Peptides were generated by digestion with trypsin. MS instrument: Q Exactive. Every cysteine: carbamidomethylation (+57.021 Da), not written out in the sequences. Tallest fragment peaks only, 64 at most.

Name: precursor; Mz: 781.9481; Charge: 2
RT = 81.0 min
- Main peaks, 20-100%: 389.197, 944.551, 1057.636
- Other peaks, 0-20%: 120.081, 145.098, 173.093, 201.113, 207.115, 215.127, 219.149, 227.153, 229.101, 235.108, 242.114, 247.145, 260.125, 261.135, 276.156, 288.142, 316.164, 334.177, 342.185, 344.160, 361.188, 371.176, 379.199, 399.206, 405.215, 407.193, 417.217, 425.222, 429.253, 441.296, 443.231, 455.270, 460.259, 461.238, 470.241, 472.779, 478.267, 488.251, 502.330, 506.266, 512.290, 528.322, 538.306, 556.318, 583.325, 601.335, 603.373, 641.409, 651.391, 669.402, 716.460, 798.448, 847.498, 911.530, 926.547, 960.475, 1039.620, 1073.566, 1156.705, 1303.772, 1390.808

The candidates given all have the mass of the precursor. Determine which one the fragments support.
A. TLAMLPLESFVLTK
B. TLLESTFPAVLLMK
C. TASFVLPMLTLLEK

C, namely TASFVLPMLTLLEK.

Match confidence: almost certain, 99%
Matched peaks: 120.081 imm. F | 145.098 a2 | 173.093 b2 | 207.115 int. SF-CO | 219.149 int. FV-CO | 229.101 int. PM | 235.108 int. SF | 242.114 b3-H2O | 247.145 int. FV | 260.125 b3 | 276.156 y2 | 316.164 int. SFV-H2O | 334.177 int. SFV | 342.185 int. LPM | 379.199 a4 | 405.215 int. ASFV | 407.193 b4 | 443.231 int. PMLT | 455.270 int. LPML | 472.779 y8++ | 478.267 a5 | 488.251 b5-H2O | 502.330 y4 | 506.266 b5 | 556.318 int. PMLTL | 601.335 b6-H2O | 603.373 y5 | 669.402 int. PMLTLL | 716.460 y6 | 847.498 y7 | 926.547 y8-H2O | 944.551 y8 | 1039.620 y9-H2O | 1057.636 y9 | 1156.705 y10 | 1303.772 y11 | 1390.808 y12